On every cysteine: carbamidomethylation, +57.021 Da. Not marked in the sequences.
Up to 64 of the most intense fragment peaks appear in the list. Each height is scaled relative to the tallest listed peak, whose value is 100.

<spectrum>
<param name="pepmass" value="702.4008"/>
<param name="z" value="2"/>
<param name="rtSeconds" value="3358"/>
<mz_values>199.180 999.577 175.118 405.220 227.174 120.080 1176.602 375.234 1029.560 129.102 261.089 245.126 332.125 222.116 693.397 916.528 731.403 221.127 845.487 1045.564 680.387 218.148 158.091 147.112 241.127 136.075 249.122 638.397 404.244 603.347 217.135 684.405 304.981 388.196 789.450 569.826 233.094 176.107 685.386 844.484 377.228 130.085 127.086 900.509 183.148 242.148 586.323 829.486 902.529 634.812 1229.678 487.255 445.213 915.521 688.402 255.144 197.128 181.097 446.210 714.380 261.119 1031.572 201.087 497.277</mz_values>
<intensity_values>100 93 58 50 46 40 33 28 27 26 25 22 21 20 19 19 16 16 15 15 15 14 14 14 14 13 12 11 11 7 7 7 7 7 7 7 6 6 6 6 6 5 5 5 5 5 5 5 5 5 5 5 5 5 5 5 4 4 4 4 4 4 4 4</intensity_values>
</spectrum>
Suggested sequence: FTRPLTLAELSR
Certainty: 0.99
Mods: none | Bonds covered: 9 of 11 | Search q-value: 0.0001 | Source protein: Protein KTI12 homolog (Kti12, Q9D1R2) | Residues: 306-317 | Observed mass: 1402.787 Da | Order taken from the database: F1-T2, L10-S11
Marked peaks: imm. F (120.080); y1-NH3 (158.091); y1 (175.118); internal AE (201.087); a2 (221.127); y2-NH3 (245.126); b2 (249.122); y3 (375.234); a3 (377.228); b3-NH3 (388.196); b3 (405.220); y4-NH3 (487.255); y10-NH3^2 (569.826); y6 (688.402); precursor-H2O^2 (693.397); y7 (789.450); b7 (829.486); b8 (900.509); y8 (902.529); y9 (999.577); b9 (1029.560); b11 (1229.678)

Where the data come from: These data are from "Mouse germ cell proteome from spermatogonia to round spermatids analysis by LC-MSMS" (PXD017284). The specimen is from Mus musculus. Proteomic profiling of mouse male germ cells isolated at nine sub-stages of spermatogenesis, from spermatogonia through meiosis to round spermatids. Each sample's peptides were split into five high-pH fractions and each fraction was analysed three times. Digestion of the proteins employed trypsin. The fragmentation method was HCD, and the measurements were made on Q Exactive HF.